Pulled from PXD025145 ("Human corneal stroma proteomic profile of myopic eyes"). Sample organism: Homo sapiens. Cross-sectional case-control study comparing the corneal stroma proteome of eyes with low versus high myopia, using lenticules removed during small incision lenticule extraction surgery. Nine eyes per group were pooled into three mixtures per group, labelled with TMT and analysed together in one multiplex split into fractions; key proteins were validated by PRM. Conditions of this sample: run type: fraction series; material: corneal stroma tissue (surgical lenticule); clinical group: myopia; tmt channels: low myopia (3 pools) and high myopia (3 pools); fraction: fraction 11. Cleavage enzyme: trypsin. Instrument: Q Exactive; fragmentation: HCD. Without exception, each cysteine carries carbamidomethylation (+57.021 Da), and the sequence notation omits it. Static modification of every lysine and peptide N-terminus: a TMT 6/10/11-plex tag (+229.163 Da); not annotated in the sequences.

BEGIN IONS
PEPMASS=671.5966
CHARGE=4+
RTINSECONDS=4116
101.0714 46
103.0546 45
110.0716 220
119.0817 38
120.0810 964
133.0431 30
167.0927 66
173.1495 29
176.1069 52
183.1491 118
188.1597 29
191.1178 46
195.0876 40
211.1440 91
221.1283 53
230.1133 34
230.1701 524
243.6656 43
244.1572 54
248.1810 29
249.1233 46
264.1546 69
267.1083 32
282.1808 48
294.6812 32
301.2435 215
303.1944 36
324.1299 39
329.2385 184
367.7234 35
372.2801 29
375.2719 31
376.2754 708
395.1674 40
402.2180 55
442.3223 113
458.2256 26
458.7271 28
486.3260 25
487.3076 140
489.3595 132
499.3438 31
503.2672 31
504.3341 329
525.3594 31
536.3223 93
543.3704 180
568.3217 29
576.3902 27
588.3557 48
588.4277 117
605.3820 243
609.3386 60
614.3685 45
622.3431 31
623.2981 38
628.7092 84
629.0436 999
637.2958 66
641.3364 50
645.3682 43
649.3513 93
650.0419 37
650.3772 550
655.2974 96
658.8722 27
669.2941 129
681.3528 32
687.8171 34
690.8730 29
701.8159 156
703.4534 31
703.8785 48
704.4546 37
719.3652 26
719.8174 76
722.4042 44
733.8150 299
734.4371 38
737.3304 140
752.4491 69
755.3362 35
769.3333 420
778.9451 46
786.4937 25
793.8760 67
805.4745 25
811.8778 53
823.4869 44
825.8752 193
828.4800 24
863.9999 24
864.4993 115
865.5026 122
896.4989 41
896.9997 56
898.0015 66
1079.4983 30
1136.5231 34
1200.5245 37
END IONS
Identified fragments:
376.2754 → y1 +K
504.3341 → y2 +Q
605.3820 → y3 +T
303.1944 → y3^2+
752.4491 → y4 +F
823.4869 → y5 +A
402.2180 → b2 +GD
503.2672 → b3 +T
1200.5245 → b9
669.2941 → b10^2+ +H
733.8150 → b11^2+ +E
769.3333 → b12^2+ +A
825.8752 → b13^2+ +L
486.3260 → y2-H2O
487.3076 → y2-NH3
244.1572 → y2-NH3^2+
588.3557 → y3-NH3
294.6812 → y3-NH3^2+
734.4371 → y4-H2O
367.7234 → y4-H2O^2+
805.4745 → y5-H2O
1079.4983 → b8-CH4SO
1136.5231 → b9-CH4SO
282.1808 → int ALP
324.1299 → int GHE
395.1674 → int GHEA
101.0714 → imm Q
110.0716 → imm H
120.0810 → imm F
133.0431 → imm C(cam)
230.1701 → whole tag
Assignment: GDTFSCM[+15.9949]VGHEALPLAFTQK
How sure: 0.99
PTMs: oxidation on M7
Formula: C113[13C]8H189N27[15N]2O35S2
Calculated monoisotopic mass: 2682.3551 Da
Mass error: +0.8 ppm
Matched intensity: 47%
Cleavages seen: 12 of 19
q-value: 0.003
Protein match: Immunoglobulin heavy constant alpha 1 (IGHA1, P01876)
Species: Homo sapiens
Measured neutral mass: 2682.357 Da
Stretches of unproven order: G1-D2, F4-G9, P14-L15